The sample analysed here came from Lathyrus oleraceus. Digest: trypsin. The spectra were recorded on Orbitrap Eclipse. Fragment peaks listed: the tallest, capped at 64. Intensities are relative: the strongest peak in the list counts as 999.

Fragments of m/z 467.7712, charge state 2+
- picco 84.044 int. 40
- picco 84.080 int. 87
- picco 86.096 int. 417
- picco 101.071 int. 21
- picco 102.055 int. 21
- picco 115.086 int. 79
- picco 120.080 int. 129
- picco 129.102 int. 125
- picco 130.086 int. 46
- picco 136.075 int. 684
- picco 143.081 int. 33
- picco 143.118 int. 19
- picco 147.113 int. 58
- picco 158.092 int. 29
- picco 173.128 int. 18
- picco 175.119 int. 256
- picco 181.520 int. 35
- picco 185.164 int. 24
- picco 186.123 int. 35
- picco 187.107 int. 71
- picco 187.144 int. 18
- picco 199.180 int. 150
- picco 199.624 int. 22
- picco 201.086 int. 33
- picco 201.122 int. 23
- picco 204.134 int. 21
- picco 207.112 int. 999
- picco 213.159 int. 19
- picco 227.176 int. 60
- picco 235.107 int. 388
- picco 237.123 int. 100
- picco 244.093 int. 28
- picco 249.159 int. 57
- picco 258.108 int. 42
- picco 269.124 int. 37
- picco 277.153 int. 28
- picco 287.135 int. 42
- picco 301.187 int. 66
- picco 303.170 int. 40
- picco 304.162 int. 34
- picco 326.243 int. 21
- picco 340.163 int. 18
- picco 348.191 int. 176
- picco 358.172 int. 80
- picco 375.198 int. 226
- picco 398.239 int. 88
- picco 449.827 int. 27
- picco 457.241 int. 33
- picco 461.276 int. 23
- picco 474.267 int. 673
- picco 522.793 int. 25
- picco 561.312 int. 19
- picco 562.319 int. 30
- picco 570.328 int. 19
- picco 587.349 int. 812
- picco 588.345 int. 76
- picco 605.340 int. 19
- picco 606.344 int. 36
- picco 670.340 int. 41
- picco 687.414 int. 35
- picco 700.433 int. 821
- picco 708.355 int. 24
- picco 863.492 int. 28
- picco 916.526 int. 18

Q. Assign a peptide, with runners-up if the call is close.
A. AYLLVAER
Match confidence: 99%
Alternatives: none

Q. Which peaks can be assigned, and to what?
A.
175.119 → y1
304.162 → y2
375.198 → y3
474.267 → y4
587.349 → y5
700.433 → y6
863.492 → y7
235.107 → b2
348.191 → b3
461.276 → b4
158.092 → y1-NH3
287.135 → y2-NH3
358.172 → y3-NH3
457.241 → y4-NH3
570.328 → y5-NH3
207.112 → a2
185.164 → int(LV-CO)
199.180 → int(LL-CO)
201.086 → int(AE)
213.159 → int(LV)
227.176 → int(LL)
249.159 → int(YL-CO)
277.153 → int(YL)
326.243 → int(LLV)
84.044 → immonium E-H2O
86.096 → immonium L/I
102.055 → immonium E
136.075 → immonium Y

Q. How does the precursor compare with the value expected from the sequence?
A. The theoretical m/z is 467.7715, which gives an error of -0.6 ppm.

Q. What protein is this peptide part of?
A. G domain-containing protein (KIW84_061688, A0A9D5A791, Pisum sativum), residues 158 to 165.

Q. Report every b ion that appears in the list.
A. b2, b3 and b4.

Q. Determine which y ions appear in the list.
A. y1, y2, y3, y4, y5, y6 and y7.